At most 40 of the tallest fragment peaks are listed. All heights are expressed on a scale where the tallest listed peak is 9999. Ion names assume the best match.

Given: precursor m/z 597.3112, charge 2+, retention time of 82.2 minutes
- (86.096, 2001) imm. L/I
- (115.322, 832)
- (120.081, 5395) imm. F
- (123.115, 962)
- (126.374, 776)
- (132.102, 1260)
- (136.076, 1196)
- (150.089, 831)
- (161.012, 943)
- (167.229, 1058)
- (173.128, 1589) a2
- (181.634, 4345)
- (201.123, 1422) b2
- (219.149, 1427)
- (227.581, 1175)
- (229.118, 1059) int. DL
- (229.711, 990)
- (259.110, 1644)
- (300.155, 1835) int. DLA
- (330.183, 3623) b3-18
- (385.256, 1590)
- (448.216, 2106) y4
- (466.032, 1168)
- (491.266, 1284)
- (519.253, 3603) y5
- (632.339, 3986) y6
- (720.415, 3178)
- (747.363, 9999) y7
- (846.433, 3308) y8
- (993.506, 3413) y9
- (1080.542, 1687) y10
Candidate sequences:
1. LSFVDLAGSER	near certain, 99%
Molecular formula: C52H84N14O18; Bonds covered: 7 of 10; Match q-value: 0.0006; Order taken from the database: G8-R11

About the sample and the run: Sample: Arabidopsis thaliana. Conditions of this sample: genotype: DCS1 overexpression (YFP tag); treatment: immunoprecipitation bait DCS1 (YFP tag). Enzyme: trypsin. Setup: Orbitrap Fusion, HCD.